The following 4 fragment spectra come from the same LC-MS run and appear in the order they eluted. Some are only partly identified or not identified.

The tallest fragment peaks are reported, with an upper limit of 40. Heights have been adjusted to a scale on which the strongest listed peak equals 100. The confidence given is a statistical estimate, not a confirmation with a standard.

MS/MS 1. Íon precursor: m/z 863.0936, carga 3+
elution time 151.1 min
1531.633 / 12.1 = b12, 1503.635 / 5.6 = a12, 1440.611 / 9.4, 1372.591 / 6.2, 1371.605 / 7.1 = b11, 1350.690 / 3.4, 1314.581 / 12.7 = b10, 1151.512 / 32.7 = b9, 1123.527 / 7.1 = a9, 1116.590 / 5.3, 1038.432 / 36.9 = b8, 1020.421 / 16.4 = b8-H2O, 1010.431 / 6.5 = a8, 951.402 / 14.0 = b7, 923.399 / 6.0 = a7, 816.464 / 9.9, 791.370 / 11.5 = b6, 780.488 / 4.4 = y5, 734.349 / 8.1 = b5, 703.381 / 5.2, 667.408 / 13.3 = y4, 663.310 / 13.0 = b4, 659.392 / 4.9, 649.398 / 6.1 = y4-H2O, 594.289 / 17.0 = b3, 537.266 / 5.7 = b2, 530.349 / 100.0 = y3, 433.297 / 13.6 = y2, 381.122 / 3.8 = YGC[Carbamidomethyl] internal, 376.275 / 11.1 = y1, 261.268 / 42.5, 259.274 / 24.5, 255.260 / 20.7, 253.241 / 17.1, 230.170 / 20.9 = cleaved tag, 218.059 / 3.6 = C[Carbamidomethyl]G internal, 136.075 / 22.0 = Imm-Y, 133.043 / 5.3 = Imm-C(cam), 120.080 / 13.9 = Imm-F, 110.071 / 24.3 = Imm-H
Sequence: [TMT6plex]-FC[Carbamidomethyl]GS[Dehydrated]AGC[Carbamidomethyl]SLYGC[Carbamidomethyl]YLLHPGK[TMT6plex]
Match confidence: 90%
Not ruled out: none found

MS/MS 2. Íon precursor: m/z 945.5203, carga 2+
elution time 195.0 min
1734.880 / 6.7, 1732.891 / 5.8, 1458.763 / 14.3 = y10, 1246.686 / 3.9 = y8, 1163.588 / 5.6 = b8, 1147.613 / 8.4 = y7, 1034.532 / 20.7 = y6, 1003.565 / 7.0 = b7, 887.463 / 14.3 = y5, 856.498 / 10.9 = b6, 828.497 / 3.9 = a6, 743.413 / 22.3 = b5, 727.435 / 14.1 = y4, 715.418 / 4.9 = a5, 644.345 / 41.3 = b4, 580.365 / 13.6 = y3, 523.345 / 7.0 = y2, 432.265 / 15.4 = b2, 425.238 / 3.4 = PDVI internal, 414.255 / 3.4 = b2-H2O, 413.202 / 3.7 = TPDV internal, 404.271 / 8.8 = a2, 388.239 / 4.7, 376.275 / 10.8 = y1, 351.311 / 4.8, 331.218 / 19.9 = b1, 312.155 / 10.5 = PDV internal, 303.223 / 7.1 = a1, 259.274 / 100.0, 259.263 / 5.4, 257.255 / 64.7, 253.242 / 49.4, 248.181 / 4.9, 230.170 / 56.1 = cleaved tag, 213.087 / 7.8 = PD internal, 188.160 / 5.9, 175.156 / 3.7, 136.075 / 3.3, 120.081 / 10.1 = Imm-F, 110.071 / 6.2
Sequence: [TMT6plex]-TTPDVIFC[Carbamidomethyl]FGFK[TMT6plex]
Match confidence: 99%
Not ruled out: none found

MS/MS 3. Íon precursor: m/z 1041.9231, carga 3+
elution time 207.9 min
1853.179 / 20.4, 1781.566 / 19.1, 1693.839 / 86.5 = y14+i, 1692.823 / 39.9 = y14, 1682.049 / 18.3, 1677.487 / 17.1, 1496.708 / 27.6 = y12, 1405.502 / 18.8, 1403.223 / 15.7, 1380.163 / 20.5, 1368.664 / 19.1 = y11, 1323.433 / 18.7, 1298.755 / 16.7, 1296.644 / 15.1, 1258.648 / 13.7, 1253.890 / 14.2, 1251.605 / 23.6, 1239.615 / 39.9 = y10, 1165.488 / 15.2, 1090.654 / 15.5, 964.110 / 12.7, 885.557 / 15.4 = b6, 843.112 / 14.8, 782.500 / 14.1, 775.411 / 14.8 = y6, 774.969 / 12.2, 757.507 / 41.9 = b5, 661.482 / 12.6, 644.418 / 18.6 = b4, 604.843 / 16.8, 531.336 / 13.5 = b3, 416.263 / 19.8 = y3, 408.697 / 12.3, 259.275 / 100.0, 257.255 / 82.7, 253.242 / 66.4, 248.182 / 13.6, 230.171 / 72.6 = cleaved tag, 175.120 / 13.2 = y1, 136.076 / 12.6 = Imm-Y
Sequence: [TMT6plex]-LTSILQSTK[TMT6plex]PVQEYLGMPFDQIR isolated at M+1
Match confidence: 90%
Not ruled out: none found

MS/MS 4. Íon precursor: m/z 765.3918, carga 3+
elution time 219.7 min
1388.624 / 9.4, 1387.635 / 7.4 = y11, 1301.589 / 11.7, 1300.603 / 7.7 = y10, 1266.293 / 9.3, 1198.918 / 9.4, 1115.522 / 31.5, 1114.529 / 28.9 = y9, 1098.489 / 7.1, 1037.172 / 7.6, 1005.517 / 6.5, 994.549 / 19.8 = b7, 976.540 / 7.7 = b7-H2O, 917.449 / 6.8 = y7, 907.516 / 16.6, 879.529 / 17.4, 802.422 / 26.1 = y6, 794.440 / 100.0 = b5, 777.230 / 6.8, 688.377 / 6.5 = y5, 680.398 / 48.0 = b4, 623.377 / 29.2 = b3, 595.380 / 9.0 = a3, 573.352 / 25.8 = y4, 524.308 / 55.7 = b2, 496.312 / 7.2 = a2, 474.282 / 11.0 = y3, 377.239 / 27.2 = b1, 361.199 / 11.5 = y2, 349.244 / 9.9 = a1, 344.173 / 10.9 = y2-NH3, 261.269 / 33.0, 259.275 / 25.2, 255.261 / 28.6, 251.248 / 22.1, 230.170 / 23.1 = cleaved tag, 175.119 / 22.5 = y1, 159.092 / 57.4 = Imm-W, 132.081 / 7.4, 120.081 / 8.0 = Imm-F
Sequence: [TMT6plex]-FFVGNLSWNT[Dehydrated]DNDVLWR
Match confidence: 80%
Not ruled out: none found

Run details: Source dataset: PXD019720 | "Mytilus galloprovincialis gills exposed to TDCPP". Derived from Mytilus galloprovincialis. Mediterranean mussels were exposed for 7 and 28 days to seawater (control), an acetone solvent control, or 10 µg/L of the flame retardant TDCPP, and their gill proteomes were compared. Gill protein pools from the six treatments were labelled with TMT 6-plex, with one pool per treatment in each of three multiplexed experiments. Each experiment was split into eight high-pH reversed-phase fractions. Sample conditions: run type: fraction series; material: gills; mixed conditions: control, solvent control (acetone) and TDCPP 10 µg/L at 7 and 28 days; extract: high pH reversed-phase peptide fraction; fraction: fraction 8. Digested with trypsin. For these measurements the instrument was LTQ Orbitrap Elite.